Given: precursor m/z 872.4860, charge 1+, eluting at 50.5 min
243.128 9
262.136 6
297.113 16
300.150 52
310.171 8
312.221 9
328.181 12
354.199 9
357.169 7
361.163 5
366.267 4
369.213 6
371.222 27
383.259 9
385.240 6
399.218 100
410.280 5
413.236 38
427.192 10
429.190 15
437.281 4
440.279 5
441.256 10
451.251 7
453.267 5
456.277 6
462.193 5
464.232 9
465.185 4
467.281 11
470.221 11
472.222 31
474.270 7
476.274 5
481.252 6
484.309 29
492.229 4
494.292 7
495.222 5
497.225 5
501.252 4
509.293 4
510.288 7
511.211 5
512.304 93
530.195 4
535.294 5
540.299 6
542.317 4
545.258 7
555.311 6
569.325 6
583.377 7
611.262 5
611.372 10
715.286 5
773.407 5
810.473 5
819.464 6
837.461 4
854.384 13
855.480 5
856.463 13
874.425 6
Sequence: AEVVLVGW, probability 99%
PTMs: none | Elemental formula: C42H65N9O11 | Theoretical neutral mass: 871.4804 Da | Matched intensity: 48% | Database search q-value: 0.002 | Protein match: Protein orai-3 (ORAI3, Q9BRQ5) | Position in protein: 164-171 | Protein's organism: Homo sapiens
Fragment assignments:
- 474.270: y4
- 300.150: b3
- 399.218: b4
- 512.304: b5
- 611.372: b6
- 494.292: b5-H2O
- 371.222: a4
- 484.309: a5
- 583.377: a6
- 855.480: precursor-NH3
- 310.171: EVV-H2O internal
- 312.221: VVL internal
- 328.181: EVV internal

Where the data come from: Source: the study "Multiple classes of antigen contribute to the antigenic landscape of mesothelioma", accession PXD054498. Origin (species): Homo sapiens. Experimental condition: material: pleural effusion cells; clinical group: epithelioid malignant pleural mesothelioma; extract: HLA class I peptides (W6/32 immunoprecipitation). Protease: none. The mass spectrometer used for acquisition was Bruker Daltonics timsTOF series.